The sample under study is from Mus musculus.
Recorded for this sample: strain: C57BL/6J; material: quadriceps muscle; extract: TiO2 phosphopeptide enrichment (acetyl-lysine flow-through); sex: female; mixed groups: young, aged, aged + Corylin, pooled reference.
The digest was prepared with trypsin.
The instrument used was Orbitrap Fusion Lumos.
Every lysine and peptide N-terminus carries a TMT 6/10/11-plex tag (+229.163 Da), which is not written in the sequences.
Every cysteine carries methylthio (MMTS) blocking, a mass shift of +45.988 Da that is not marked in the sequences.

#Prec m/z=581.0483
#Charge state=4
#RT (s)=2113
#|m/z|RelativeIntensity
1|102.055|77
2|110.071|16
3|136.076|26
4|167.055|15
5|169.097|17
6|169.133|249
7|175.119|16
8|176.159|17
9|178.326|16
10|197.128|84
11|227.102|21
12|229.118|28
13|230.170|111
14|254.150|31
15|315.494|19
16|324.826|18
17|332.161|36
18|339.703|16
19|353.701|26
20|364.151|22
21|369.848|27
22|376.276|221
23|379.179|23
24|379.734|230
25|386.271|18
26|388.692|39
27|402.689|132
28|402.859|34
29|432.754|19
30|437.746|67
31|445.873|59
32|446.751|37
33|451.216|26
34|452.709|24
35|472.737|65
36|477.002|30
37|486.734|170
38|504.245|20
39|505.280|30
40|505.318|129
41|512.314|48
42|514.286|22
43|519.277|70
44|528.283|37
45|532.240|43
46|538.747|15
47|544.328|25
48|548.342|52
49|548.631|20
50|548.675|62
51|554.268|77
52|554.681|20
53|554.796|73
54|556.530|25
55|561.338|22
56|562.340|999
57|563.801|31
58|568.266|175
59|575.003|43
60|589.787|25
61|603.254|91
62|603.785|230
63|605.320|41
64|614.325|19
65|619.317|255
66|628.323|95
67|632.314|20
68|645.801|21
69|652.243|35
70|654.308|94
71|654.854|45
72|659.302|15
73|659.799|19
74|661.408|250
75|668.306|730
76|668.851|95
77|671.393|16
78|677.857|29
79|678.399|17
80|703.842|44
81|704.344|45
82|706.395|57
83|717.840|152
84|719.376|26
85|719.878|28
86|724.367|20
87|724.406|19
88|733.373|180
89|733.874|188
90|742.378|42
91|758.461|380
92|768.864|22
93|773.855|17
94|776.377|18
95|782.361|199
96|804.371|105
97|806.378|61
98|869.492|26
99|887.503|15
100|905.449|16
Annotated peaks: 376.276 y1, 505.318 y2, 562.340 y3, 661.408 y4, 758.461 y5, 379.734 y5^2, 887.503 y6, 386.271 b1, 804.371 b5, 402.689 b5^2, 451.216 b6^2, 486.734 b7^2, 324.826 b7^3, 568.266 b8^2, 379.179 b8^3, 603.785 b9^2, 402.859 b9^3, 668.306 b10^2, 445.873 b10^3, 717.840 b11^2, 782.361 b12^2, 544.328 y3-18, 869.492 y6-18, 512.314 b3-98, 706.395 b5-98, 353.701 b5-98^2, 437.746 b7-98^2, 519.277 b8-98^2, 554.796 b9-98^2, 619.317 b10-98^2, 659.302 b10-18^2, 659.799 b10-17^2, 668.851 b11-98^2, 733.373 b12-98^2, 773.855 b12-17^2, 776.377 a5, 169.097 int(PA), 169.133 int(PV-28), 197.128 int(PV), 227.102 int(EP), 229.118 int(EV), 254.150 int(PVG), 332.161 int(PAY), 364.151 int(YAE), 532.240 int(PAYAE), 102.055 imm(E), 110.071 imm(H), 136.076 imm(Y), 230.170 whole tag, 733.874 b12-98^2+i
Possible peptides:
- RGS[+79.9663]GHPAYAEVEPVGEK - very high
Elemental formula: C93[13C]8H160N25[15N]2O33P | Error: +1.0 ppm | Protein's organism: Mus musculus | Measured neutral mass: 2320.164 Da